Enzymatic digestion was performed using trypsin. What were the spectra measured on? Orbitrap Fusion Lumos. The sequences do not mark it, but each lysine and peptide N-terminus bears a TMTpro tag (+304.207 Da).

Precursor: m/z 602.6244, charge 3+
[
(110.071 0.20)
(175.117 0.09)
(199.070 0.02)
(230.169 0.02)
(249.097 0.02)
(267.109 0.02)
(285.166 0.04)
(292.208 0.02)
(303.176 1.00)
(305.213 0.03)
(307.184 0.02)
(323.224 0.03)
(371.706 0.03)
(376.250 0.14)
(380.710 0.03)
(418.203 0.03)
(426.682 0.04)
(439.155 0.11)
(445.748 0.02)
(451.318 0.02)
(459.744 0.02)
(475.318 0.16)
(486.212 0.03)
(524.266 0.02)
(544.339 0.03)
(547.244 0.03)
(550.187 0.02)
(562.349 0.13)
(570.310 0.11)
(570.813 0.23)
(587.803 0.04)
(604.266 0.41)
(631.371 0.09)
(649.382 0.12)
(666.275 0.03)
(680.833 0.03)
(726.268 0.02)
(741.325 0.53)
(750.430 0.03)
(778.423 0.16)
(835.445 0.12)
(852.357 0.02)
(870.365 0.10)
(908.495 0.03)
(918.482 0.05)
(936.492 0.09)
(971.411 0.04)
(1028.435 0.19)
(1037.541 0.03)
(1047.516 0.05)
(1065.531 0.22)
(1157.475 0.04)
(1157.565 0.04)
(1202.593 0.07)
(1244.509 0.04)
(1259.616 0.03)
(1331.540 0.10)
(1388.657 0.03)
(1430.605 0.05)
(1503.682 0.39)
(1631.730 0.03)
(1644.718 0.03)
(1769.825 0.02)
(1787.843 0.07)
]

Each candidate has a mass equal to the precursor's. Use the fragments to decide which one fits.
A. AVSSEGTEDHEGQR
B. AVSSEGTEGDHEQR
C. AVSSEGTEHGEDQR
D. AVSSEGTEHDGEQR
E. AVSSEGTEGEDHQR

AVSSEGTEHGEDQR (C). For the b and y ions, the match counts are 22 for A, 22 for B, 28 for C, 24 for D and 22 for E.

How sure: 99%
Interpreted peaks: 110.071 (imm(H)); 175.117 (y1); 249.097 (int(EH-H2O)); 267.109 (int(EH)); 285.166 (y2-H2O); 303.176 (y2); 305.213 (tag ion); 376.250 (b1); 418.203 (y3); 426.682 (y7-H2O^2+); 439.155 (int(HGED)); 475.318 (b2); 486.212 (y8^2+); 544.339 (b3-H2O); 547.244 (y4); 562.349 (b3); 604.266 (y5); 631.371 (b4-H2O); 649.382 (b4); 666.275 (y12^2+); 741.325 (y6); 750.430 (a5); 778.423 (b5); 835.445 (b6); 852.357 (y7-H2O); 870.365 (y7); 908.495 (a7); 918.482 (b7-H2O); 936.492 (b7); 971.411 (y8); 1028.435 (y9); 1037.541 (a8); 1047.516 (b8-H2O); 1065.531 (b8); 1157.475 (y10); 1202.593 (b9); 1244.509 (y11); 1259.616 (b10); 1331.540 (y12); 1388.657 (b11); 1430.605 (y13); 1503.682 (b12); 1631.730 (b13)